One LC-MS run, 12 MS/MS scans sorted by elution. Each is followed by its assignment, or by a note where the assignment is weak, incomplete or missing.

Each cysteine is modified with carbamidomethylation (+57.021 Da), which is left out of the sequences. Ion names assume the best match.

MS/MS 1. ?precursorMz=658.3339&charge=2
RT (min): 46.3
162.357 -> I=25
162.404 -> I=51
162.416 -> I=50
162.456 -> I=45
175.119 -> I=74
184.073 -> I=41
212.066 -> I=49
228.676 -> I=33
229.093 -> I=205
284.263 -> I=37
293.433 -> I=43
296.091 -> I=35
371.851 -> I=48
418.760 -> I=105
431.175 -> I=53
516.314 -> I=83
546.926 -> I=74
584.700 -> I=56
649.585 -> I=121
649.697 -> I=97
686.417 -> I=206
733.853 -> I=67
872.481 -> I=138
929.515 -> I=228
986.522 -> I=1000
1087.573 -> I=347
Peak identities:
  175.119 y1
  212.066 b2-17
  229.093 b2
  516.314 y4
  686.417 y6
  872.481 y8
  929.515 y9
  986.522 y10
  1087.573 y11
Candidate: NNTGGGEGIEVLR (confident, 99%)
Modifications: none | Matched intensity: 70%

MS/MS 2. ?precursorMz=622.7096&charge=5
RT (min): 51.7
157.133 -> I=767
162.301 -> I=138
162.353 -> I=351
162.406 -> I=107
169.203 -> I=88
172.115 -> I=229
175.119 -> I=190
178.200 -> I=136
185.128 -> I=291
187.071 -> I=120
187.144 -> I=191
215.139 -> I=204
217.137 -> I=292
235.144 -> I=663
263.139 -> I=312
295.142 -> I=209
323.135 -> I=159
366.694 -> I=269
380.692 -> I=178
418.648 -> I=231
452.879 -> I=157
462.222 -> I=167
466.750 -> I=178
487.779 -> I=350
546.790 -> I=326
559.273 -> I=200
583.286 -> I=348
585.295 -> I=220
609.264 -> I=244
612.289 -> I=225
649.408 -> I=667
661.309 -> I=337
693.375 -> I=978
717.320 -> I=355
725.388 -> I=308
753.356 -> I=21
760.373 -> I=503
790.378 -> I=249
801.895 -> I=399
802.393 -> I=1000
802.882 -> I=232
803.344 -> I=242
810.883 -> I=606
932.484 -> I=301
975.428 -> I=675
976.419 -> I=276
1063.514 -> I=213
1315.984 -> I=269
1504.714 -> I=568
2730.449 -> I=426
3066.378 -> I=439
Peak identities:
  157.133 a2
  185.128 b2
  380.692 b7^2+
  462.222 b8^2+
  583.286 b10^2+
  609.264 y5
  661.309 b6
  760.373 b7
  803.344 y7
  975.428 y9
Candidate: ALSDHHVYLEGTLLKPNM[+15.9949]VTAGHSCSQK (probable, 90%)
Modifications: oxidation on M18 | Matched intensity: 23%

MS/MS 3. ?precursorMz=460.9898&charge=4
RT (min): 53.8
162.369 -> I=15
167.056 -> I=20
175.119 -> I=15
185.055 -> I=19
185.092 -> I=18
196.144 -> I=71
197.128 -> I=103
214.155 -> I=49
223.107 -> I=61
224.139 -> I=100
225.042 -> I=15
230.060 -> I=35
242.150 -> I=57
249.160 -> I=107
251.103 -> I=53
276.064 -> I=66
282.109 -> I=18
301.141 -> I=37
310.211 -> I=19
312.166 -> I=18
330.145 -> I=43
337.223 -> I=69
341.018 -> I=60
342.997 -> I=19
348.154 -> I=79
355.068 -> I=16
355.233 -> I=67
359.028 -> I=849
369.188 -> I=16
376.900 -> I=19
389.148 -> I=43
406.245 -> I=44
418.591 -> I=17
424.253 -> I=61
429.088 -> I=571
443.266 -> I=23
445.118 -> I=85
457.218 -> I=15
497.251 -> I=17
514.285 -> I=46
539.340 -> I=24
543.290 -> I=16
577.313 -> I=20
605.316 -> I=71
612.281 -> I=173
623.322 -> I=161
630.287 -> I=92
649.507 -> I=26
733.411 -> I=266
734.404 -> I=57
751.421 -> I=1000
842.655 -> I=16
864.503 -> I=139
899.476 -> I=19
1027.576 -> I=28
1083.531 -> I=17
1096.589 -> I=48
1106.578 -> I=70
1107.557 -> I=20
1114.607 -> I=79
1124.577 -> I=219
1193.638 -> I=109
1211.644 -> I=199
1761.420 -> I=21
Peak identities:
  185.092 internal PS
  214.155 a2
  223.107 internal SY-28
  224.139 b2-18
  242.150 b2
  251.103 internal SY
  276.064 internal CD
  330.145 internal PSY-18
  337.223 b3-18
  348.154 internal PSY
  355.233 b3
  369.188 internal PDR
  389.148 internal ICD
  497.251 b4-18
  514.285 y8^2+
  539.340 y4
  605.316 internal PDRVH
  612.281 b5-18
  630.287 b5
  733.411 y6-18
  734.404 y6-17
  751.421 y6
  864.503 y7
  1027.576 y8
  1096.589 y9-18
  1114.607 y9
  1193.638 y10-18
  1211.644 y10
Candidate: QLICDPSYIPDRVHK (confident, 99%)
Modifications: only the fixed ones | Matched intensity: 52%

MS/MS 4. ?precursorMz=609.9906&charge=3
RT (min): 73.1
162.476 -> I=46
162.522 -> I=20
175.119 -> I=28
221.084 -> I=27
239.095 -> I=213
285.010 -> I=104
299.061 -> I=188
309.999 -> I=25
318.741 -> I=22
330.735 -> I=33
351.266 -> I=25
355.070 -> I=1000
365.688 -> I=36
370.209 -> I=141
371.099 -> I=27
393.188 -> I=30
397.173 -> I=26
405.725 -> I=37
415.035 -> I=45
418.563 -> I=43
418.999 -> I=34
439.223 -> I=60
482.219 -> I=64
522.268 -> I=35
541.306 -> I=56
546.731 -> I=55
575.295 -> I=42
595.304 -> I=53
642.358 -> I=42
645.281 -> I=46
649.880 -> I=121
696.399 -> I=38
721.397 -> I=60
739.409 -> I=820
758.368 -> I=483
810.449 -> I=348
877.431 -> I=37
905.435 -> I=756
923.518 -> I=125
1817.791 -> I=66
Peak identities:
  370.209 y7^2+
  393.188 internal PTGH
  405.725 y8^2+
  482.219 b4
  541.306 y5
  595.304 b5
  642.358 y6
  721.397 y7-18
  739.409 y7
  758.368 b6
  810.449 y8
  905.435 b7
Candidate: IHACLYFIAPTGHSLK (confident, 99%)
Modifications: only the fixed ones | Matched intensity: 53%

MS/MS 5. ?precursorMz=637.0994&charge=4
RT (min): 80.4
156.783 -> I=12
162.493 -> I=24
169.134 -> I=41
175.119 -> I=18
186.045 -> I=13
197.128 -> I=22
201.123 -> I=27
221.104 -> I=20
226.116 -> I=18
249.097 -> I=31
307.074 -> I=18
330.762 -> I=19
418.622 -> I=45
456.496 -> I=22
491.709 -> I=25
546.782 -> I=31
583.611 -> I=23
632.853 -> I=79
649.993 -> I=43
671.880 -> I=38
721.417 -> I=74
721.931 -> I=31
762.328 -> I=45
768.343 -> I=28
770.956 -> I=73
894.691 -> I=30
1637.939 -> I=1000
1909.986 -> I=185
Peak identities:
  169.134 internal PV-28
  175.119 y1
  197.128 internal PV
  249.097 b2-17
  632.853 precursor-17^4+
  671.880 y13^2+
  721.417 y14^2+
  762.328 b8-18
  770.956 y15^2+
  1637.939 y16
Candidate: QHNSGANAKPVVSFIAGLTAPPGRR (possible, 60%)

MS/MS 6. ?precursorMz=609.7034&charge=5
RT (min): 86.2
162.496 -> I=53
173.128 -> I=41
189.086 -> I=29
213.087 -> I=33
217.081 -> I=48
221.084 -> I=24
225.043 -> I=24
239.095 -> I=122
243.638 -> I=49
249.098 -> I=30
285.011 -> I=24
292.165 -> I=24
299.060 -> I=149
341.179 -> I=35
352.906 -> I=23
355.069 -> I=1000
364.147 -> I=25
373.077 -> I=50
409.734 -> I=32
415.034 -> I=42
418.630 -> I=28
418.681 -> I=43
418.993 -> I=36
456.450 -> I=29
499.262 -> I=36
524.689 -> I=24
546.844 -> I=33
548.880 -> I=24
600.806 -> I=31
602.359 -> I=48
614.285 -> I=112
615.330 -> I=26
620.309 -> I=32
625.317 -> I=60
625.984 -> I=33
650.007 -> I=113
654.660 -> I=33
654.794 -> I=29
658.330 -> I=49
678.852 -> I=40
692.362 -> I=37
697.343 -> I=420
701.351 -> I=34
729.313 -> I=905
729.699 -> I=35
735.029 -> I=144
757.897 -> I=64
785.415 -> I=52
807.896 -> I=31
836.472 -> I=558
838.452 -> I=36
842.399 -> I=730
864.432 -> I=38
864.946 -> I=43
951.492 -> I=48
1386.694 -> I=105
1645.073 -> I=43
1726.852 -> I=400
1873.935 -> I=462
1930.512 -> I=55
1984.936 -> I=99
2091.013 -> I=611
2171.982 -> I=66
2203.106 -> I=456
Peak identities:
  189.086 internal SE-28
  213.087 internal PD
  217.081 internal SE
  341.179 internal PDK
  364.147 internal SEF
  409.734 y7-18^2+
  499.262 b4
  602.359 y5
  614.285 b5
  620.309 y11^2+
  625.317 y16^3+
  697.343 y18^3+
  729.313 b6
  735.029 y19^3+
  757.897 y13^2+
  836.472 y7
  842.399 b7
  1386.694 y12
  1726.852 y15
  1873.935 y16
  1984.936 y17-18
  2203.106 y19
Candidate: DRINDDLISEFPDKFGSCVPHTTRPK (probable, 90%)
Modifications: only the fixed ones | Matched intensity: 59%

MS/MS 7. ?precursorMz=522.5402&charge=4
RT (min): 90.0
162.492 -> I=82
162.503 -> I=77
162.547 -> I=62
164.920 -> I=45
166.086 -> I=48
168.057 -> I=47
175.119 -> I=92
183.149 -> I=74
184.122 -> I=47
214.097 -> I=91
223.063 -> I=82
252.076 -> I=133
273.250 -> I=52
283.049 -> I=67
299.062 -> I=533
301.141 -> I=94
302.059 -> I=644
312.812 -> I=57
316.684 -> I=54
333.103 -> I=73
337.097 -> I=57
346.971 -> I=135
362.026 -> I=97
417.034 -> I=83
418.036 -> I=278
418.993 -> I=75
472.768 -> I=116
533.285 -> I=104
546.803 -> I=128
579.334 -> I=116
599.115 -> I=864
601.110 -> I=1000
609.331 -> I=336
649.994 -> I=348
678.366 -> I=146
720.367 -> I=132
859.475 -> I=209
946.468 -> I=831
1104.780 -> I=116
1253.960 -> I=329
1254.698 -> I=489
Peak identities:
  175.119 y1
  579.334 y10^2+
  609.331 y5
  720.367 b7
  859.475 y7
  1254.698 y11
Candidate: SPEHVLGLPIGQHIYLSAR (probable, 85%)
Modifications: none | Matched intensity: 16%

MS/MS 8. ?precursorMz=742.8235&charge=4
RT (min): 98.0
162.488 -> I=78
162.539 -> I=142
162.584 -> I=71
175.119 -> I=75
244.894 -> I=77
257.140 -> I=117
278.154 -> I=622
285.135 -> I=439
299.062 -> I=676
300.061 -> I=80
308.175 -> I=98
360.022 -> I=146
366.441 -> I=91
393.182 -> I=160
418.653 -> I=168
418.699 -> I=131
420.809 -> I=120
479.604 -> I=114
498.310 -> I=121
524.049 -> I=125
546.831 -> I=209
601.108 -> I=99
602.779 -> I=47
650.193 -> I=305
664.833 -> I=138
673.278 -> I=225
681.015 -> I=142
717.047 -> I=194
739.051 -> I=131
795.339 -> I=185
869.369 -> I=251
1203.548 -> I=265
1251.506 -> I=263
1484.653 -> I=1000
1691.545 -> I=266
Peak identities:
  257.140 a2
  278.154 y2
  285.135 b2
  393.182 y3
  673.278 b5
  795.339 y6
  869.369 y14^2+
  1251.506 y10
Candidate: HFEQMKDDSIVCNIGHFDCEIDMK (probable, 90%)
Modifications: only the fixed ones | Matched intensity: 31%

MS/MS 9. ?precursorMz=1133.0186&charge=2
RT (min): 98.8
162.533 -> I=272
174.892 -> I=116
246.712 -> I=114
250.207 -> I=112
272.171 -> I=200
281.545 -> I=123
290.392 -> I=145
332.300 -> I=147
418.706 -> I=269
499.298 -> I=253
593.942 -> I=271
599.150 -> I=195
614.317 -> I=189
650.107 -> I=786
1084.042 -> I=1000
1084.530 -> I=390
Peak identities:
  272.171 y2
  499.298 y4
  614.317 y5
  1084.042 precursor-98^2+
Candidate: NLHQSGFSLSGS[+79.9663]QIDDNIPR (unlikely, 20%); NLHQSGFSLS[+79.9663]GSQIDDNIPR (unlikely, 20%); NLHQSGFS[+79.9663]LSGSQIDDNIPR (unlikely, 10%); NLHQS[+79.9663]GFSLSGSQIDDNIPR (unlikely, 10%)
Same sequence; the site is what is uncertain.

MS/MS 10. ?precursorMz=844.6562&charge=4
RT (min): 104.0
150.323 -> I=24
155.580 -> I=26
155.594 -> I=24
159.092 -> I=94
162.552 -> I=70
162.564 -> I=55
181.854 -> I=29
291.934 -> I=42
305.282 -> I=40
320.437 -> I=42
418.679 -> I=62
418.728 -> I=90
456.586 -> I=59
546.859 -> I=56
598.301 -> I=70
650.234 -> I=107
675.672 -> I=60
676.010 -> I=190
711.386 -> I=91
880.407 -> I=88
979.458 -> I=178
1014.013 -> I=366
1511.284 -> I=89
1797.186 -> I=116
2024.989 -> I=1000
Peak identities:
  159.092 W immonium
  598.301 y5
  675.672 y18^3+
  711.386 y6
  880.407 b8
  979.458 b9
  2024.989 y18
Candidate: VDCHTGPIVWGEPGTNGQHAFYQLIHQGTR (possible, 60%)

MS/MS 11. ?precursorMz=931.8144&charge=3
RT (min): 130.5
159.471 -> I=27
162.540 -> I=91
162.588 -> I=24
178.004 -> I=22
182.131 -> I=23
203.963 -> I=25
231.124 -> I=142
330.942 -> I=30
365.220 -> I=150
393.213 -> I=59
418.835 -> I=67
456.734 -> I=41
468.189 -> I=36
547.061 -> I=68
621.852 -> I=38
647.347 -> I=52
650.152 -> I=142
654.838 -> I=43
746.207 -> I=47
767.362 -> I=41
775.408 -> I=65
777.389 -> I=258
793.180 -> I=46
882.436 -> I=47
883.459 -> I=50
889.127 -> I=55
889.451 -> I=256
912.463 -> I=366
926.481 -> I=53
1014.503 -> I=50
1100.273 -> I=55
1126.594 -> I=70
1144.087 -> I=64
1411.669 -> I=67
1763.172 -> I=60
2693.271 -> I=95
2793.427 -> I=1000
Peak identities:
  456.734 y8^2+
  647.347 y6
  654.838 y12-17^2+
  775.408 y7
  912.463 y8
  1014.503 y18-17^2+
  1126.594 y10
  2793.427 precursor
Candidate: KHQILEQALEDYAQTIHQLANSSR (possible, 60%)

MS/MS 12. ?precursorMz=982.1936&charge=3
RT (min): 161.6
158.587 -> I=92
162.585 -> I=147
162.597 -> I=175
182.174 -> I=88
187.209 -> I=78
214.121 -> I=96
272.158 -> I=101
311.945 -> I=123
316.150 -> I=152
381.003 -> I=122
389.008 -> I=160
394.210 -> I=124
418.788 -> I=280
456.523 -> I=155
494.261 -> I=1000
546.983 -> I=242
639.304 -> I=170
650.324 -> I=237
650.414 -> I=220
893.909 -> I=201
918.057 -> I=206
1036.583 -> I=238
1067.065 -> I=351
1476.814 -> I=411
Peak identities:
  316.150 internal TDV
  494.261 y4
  1036.583 y9
  1067.065 y21^2+
  1476.814 y13
Candidate: AITDVVNVGIGGSDLGPLMVTEALKPYSK (possible, 60%)

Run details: Taxonomy: Carassius carassius. Sample details: material: brain; extract: phosphopeptides (TiO2 enrichment). The enzyme used for digestion was trypsin. The peptides were measured on Q Exactive.